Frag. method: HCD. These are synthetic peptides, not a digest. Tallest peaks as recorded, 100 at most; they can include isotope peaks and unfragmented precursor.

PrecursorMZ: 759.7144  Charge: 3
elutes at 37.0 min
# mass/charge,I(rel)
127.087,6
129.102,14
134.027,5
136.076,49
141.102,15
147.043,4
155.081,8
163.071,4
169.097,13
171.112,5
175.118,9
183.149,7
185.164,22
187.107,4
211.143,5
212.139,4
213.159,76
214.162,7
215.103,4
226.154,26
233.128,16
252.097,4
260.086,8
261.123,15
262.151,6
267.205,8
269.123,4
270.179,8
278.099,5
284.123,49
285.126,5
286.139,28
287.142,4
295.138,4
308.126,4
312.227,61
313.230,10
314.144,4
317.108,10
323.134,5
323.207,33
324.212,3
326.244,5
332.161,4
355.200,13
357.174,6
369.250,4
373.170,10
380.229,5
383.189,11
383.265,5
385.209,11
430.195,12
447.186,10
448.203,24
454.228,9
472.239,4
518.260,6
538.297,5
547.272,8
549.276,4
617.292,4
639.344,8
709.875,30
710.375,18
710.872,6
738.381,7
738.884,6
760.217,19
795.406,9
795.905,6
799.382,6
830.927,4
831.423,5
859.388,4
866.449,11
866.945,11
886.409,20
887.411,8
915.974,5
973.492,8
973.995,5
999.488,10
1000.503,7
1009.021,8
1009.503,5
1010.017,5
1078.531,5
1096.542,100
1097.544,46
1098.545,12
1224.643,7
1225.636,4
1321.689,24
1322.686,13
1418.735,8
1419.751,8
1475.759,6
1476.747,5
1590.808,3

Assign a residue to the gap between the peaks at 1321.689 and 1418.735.
With a residue mass of 97.053, proline (P) matches the gap of 97.046.

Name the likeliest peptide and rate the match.
YPADVAANGPPKPLSC(cam)TYLSR
How sure: 99%

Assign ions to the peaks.
Y immonium (136.076), y1 (175.118), a2 (233.128), b2 (261.123), y2 (262.151), internal NGP (269.123), internal PAD (284.123), internal PAD isotope (285.126), internal ADV (286.139), internal ADV isotope (287.142), b3-H2O (314.144), internal PPK (323.207), internal PPK isotope (324.212), b3 (332.161), internal ADVA (357.174), internal GPPK (380.229), internal PADV (383.189), b4 (447.186), internal PADVA (454.228), y4 (538.297), b6 (617.292), y5 (639.344), y12 2+ (709.875), y12 2+ isotope (710.375), y12 2+ 2nd isotope (710.872), y13 2+ (738.381), y13 2+ isotope (738.884), y14 2+ (795.406), y14 2+ isotope (795.905), y6 (799.382), y15 2+ (830.927), y15 2+ isotope (831.423), b9 (859.388), y16 2+ (866.449), y16 2+ isotope (866.945), y7 (886.409), y7 isotope (887.411), y17 2+ (915.974), y18 2+ (973.492), y18 2+ isotope (973.995), y8 (999.488), y19 2+ (1009.021), y9-H2O (1078.531), y9 (1096.542), y9 isotope (1097.544), y9 2nd isotope (1098.545), y10 (1224.643), y10 isotope (1225.636), y11 (1321.689), y11 isotope (1322.686), y12 (1418.735), y13 (1475.759)